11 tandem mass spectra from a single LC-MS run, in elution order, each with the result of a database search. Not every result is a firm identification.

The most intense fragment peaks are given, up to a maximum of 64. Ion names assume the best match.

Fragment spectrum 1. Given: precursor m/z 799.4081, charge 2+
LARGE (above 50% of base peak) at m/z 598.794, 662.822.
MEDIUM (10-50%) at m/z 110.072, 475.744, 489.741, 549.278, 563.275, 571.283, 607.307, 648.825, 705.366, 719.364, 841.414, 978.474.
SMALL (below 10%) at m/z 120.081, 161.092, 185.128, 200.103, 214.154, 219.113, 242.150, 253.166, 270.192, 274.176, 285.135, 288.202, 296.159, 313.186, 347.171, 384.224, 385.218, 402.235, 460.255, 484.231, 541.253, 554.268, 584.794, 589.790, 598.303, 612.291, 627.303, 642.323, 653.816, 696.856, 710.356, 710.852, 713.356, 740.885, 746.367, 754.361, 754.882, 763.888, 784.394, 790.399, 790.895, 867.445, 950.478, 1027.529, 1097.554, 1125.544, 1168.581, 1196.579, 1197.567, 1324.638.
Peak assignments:
161.092 → y(2)
274.176 → y(3)
402.235 → y(4)
1027.529 → y(11)
607.307 → y(13)++
270.192 → b(2)
385.218 → b(3)
571.283 → b(5)
642.323 → b(6)
713.356 → b(7)
784.394 → b(8)
841.414 → b(9)
978.474 → b(10)
489.741 → b(10)++
1125.544 → b(11)
563.275 → b(11)++
1196.579 → b(12)
598.794 → b(12)++
1324.638 → b(13)
662.822 → b(13)++
719.364 → b(14)++
754.882 → b(15)++
384.224 → y(4)-H2O
253.166 → b(2)-NH3
554.268 → b(11)-H2O++
589.790 → b(12)-H2O++
653.816 → b(13)-H2O++
710.356 → b(14)-H2O++
710.852 → b(14)-NH3++
746.367 → b(15)-NH3++
950.478 → a(10)
1097.554 → a(11)
1168.581 → a(12)
790.399 → p-H2O++
790.895 → p-NH3++
185.128 → internal IA
200.103 → internal AQ
214.154 → internal QI-CO
219.113 → internal FA
242.150 → internal QI
285.135 → internal HF
313.186 → internal AQI
347.171 → internal FAQ
460.255 → internal FAQI
484.231 → internal HFAQ
110.072 → Imm-H
120.081 → Imm-F
Interpretation: LRDADAAAGHFAQIAA - almost certain
Elemental formula: C69H108N22O22
Theoretical neutral mass: 1596.8009 Da

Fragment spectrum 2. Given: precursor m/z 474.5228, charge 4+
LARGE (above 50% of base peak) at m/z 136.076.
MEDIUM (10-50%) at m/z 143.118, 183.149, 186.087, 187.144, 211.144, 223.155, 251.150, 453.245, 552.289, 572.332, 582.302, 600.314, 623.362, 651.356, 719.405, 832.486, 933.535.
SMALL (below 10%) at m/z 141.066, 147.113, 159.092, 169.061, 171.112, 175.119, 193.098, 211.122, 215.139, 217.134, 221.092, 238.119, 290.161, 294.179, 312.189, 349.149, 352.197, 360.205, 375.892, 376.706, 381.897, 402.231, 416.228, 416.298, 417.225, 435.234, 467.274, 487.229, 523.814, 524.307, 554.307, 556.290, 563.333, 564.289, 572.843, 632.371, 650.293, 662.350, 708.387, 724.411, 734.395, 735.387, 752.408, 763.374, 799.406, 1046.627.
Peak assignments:
175.119 → y(1)
416.298 → y(3)
632.371 → y(5)
719.405 → y(6)
360.205 → y(6)++
832.486 → y(7)
933.535 → y(8)
467.274 → y(8)++
1046.627 → y(9)
523.814 → y(9)++
381.897 → y(10)+++
552.289 → b(6)
651.356 → b(7)
752.408 → b(8)
376.706 → b(8)++
563.333 → y(10)-H2O++
211.122 → b(2)-NH3
734.395 → b(8)-H2O
416.228 → b(9)-H2O++
623.362 → a(7)
724.411 → a(8)
Interpretation: ARLN[Ammonia-loss]GGVTPLTLSSELKR - more likely than not

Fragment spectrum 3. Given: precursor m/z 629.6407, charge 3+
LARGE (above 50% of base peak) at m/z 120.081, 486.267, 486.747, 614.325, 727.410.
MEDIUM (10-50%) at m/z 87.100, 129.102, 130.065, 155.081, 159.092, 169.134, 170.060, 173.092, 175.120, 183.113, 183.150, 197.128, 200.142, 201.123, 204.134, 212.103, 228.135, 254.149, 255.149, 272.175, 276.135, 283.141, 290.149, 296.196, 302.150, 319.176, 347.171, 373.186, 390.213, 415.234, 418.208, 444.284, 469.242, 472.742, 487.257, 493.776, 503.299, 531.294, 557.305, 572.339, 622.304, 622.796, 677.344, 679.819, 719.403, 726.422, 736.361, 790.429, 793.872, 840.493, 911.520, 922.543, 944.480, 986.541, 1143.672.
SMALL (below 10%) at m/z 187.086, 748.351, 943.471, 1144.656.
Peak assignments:
175.120 → y(1)
486.747 → y(8)++
622.304 → y(11)++
679.819 → y(12)++
736.361 → y(13)++
793.872 → y(14)++
272.175 → a(2)
159.092 → Imm-W
Interpretation: WIDLDGVDSPNDDLRR selected as M+1 - highly likely
Elemental formula: C80H124N24O29
Theoretical neutral mass: 1884.8966 Da

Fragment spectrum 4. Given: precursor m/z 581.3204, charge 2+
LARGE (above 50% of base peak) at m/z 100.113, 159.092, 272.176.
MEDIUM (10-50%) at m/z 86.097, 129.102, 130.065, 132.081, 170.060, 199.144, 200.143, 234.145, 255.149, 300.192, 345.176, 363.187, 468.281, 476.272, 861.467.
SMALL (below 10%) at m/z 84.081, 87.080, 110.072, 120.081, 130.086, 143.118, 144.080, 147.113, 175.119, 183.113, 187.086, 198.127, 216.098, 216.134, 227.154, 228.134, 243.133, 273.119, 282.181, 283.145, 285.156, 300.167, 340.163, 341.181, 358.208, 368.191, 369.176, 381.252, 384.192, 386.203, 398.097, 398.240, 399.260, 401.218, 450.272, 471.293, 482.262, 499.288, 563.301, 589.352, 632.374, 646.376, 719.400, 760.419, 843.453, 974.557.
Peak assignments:
147.113 → y(1)
234.145 → y(2)
363.187 → y(3)
476.272 → y(4)
589.352 → y(5)
646.376 → y(6)
760.419 → y(7)
861.467 → y(8)
974.557 → y(9)
300.167 → b(2)
401.218 → b(3)
129.102 → y(1)-H2O
130.086 → y(1)-NH3
216.134 → y(2)-H2O
345.176 → y(3)-H2O
843.453 → y(8)-H2O
272.176 → a(2)
216.098 → internal TN
243.133 → internal IE
273.119 → internal TNG
285.156 → internal NGL
386.203 → internal LTNG
398.240 → internal NGLI
84.081 → Imm-K-NH3
86.097 → Imm-L/I
159.092 → Imm-W
Interpretation: WLTNGLIESK selected as M+1 - almost certain
Elemental formula: C53H85N13O16
Theoretical neutral mass: 1159.6237 Da

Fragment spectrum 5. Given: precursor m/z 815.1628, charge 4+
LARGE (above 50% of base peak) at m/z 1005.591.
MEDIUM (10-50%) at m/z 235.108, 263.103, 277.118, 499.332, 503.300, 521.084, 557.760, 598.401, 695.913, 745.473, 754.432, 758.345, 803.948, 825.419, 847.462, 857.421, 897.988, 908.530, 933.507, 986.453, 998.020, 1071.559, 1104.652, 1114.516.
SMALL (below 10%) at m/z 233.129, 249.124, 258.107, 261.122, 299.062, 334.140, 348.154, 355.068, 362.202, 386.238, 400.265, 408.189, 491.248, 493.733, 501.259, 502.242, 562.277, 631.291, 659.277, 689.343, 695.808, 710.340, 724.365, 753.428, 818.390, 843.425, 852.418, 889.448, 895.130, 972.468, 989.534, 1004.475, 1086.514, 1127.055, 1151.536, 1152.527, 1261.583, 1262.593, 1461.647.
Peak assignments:
400.265 → y(3)
499.332 → y(4)
598.401 → y(5)
745.473 → y(6)
908.530 → y(7)
1005.591 → y(8)
503.300 → y(8)++
1104.652 → y(9)
695.913 → y(12)++
753.428 → y(13)++
803.948 → y(14)++
847.462 → y(15)++
897.988 → y(16)++
933.507 → y(17)++
998.020 → y(18)++
1071.559 → y(19)++
263.103 → b(2)
334.140 → b(3)
659.277 → b(6)
758.345 → b(7)
857.421 → b(8)
986.453 → b(9)
493.733 → b(9)++
1114.516 → b(10)
557.760 → b(10)++
1261.583 → b(11)
631.291 → b(11)++
695.808 → b(12)++
1461.647 → b(13)
235.108 → a(2)
1086.514 → a(10)
233.129 → internal PY-CO
249.124 → internal FE-CO
258.107 → internal EQ
261.122 → internal PY
277.118 → internal FE
348.154 → internal FEA
386.238 → internal GTKV
408.189 → internal PYF
1262.593 → b(11) isotope
Interpretation: FDASTHVVEQFEATSTDGTKVPYFVVRPK selected as M+2 - almost certain
Elemental formula: C148H223N37O46
Theoretical neutral mass: 3254.6248 Da

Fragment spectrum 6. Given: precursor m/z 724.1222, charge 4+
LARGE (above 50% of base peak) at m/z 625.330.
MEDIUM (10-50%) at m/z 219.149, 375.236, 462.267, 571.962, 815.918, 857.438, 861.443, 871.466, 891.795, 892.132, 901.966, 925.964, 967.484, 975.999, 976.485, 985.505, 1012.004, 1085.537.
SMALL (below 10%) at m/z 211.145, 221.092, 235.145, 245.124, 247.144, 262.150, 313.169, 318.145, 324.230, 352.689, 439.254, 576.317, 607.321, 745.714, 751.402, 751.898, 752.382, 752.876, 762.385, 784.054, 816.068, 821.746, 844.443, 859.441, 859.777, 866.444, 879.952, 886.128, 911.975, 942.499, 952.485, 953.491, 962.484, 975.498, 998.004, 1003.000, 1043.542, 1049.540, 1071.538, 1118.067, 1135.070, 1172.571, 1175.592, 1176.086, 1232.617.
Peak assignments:
262.150 → y(2)
375.236 → y(3)
462.267 → y(4)
625.330 → y(5)
313.169 → y(5)++
871.466 → y(7)
942.499 → y(8)
1043.542 → y(9)
911.975 → y(17)++
985.505 → y(18)++
1049.540 → y(19)++
1118.067 → y(20)++
745.714 → y(20)+++
1175.592 → y(21)++
784.054 → y(21)+++
821.746 → y(22)+++
859.441 → y(23)+++
891.795 → y(24)+++
221.092 → b(2)
318.145 → b(3)
1172.571 → b(10)
861.443 → b(16)++
925.964 → b(17)++
976.485 → b(18)++
1012.004 → b(19)++
1085.537 → b(20)++
1135.070 → b(21)++
245.124 → y(2)-NH3
607.321 → y(5)-H2O
967.484 → b(18)-H2O++
1003.000 → b(19)-H2O++
211.145 → internal PL
219.149 → internal FV-CO
247.144 → internal FV
324.230 → internal PLL
439.254 → internal PLLD
576.317 → internal PLLDH
859.777 → y(23)+++ isotope
892.132 → y(24)+++ isotope
1176.086 → y(21)++ isotope
Interpretation: GYPLLDHQFTPRPGAAETAFVYSISR - more likely than not

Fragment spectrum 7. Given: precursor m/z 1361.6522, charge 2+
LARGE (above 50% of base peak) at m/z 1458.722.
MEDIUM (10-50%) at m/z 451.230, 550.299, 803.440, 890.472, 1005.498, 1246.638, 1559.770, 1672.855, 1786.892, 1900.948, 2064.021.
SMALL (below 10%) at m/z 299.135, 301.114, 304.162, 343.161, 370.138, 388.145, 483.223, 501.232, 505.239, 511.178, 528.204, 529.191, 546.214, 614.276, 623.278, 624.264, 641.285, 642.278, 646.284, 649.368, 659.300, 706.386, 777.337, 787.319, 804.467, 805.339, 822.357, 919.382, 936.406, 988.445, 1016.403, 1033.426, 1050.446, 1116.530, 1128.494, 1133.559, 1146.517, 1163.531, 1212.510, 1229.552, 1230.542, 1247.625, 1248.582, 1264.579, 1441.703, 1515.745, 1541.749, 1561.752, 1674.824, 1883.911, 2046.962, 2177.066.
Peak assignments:
304.162 → y(2)
451.230 → y(3)
550.299 → y(4)
649.368 → y(5)
706.386 → y(6)
803.440 → y(7)
890.472 → y(8)
1005.498 → y(9)
1133.559 → y(10)
1246.638 → y(11)
1458.722 → y(13)
1559.770 → y(14)
1672.855 → y(15)
1786.892 → y(16)
1900.948 → y(17)
2064.021 → y(18)
2177.066 → y(19)
546.214 → b(6)
659.300 → b(7)
822.357 → b(8)
936.406 → b(9)
1050.446 → b(10)
1163.531 → b(11)
1264.579 → b(12)
1116.530 → y(10)-NH3
1441.703 → y(13)-NH3
1541.749 → y(14)-H2O
1883.911 → y(17)-NH3
2046.962 → y(18)-NH3
299.135 → b(4)-H2O
528.204 → b(6)-H2O
529.191 → b(6)-NH3
641.285 → b(7)-H2O
642.278 → b(7)-NH3
805.339 → b(8)-NH3
919.382 → b(9)-NH3
1033.426 → b(10)-NH3
1146.517 → b(11)-NH3
301.114 → internal AND
343.161 → internal NDL
388.145 → internal SAND
505.239 → internal LYNN
Interpretation: SASANDLYNNLTPDLQDSPGVVFER - almost certain
Elemental formula: C117H180N32O43
Theoretical neutral mass: 2721.2882 Da

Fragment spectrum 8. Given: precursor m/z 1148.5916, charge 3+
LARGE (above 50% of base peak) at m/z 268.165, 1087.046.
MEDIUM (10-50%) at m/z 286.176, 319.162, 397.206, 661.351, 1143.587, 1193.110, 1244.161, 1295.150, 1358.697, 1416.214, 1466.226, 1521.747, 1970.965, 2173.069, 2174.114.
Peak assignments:
319.162 → y(3)
661.351 → y(6)
2173.069 → y(20)
1087.046 → y(20)++
1143.587 → y(21)++
1193.110 → y(22)++
286.176 → b(3)
1521.747 → y(29)-NH3++
268.165 → b(3)-H2O
Interpretation: VSVVETNGATTVLPVGDDGEFDRLPTLTQLN[Deamidated]GK - about even

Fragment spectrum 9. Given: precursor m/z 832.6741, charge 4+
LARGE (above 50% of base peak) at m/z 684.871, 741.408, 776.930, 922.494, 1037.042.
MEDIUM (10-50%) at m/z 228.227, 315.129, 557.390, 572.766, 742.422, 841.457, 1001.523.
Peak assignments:
557.390 → y(4)
684.871 → y(12)++
741.408 → y(13)++
776.930 → y(14)++
922.494 → y(16)++
1001.523 → y(18)++
1037.042 → y(19)++
315.129 → b(4)
Interpretation: GGAEPVTAEGAMALASAYQAIGQNPQATDLIRR - highly likely
Elemental formula: C141H231N43O48S
Theoretical neutral mass: 3326.6677 Da

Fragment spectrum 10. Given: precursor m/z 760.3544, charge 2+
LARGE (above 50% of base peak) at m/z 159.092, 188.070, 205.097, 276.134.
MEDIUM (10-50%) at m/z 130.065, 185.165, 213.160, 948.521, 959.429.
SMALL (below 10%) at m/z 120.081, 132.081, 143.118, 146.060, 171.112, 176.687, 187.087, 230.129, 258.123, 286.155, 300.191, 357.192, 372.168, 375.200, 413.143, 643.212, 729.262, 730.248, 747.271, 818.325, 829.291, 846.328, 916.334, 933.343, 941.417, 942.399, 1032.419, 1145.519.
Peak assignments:
205.097 → y(1)
276.134 → y(2)
375.200 → y(3)
213.160 → b(2)
300.191 → b(3)
959.429 → b(10)
1145.519 → b(11)
187.087 → y(1)-H2O
258.123 → y(2)-H2O
357.192 → y(3)-H2O
941.417 → b(10)-H2O
942.399 → b(10)-NH3
185.165 → a(2)
143.118 → internal VA-CO
171.112 → internal VA
286.155 → internal WV
372.168 → internal NAW
159.092 → Imm-W
Interpretation: IVSDGNGMNAWVAW - highly likely
Elemental formula: C68H98N18O20S
Theoretical neutral mass: 1518.6925 Da

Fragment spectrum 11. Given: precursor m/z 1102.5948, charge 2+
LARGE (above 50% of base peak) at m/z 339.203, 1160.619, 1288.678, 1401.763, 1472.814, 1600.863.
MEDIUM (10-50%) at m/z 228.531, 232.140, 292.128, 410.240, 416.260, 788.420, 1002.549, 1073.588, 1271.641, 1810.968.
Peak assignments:
232.140 → y(2)
416.260 → y(4)
788.420 → y(8)
1002.549 → y(10)
1073.588 → y(11)
1160.619 → y(12)
1288.678 → y(13)
1401.763 → y(14)
1472.814 → y(15)
1600.863 → y(16)
292.128 → b(3)
1271.641 → y(13)-NH3
339.203 → internal PLQ
410.240 → internal PLQA
Interpretation: YGATPLQAIQSATLTAAEALGR selected as M+1 - almost certain
Elemental formula: C96H159N27O32
Theoretical neutral mass: 2202.1644 Da

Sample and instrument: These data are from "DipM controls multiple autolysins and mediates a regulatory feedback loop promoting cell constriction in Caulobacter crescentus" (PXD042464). Species of origin: Caulobacter vibrioides. The study maps protein interaction partners of the cell-division regulator DipM and its autolysin targets in Caulobacter crescentus by crosslinking co-immunoprecipitation and mass spectrometry. These runs belong to the SdpA-FLAG bait experiment, in which the FLAG-tagged lytic transglycosylase SdpA is compared with an untagged SdpA control strain. Peptides were produced with trypsin as the protease. MS/MS on Q Exactive Plus, fragmentation by HCD.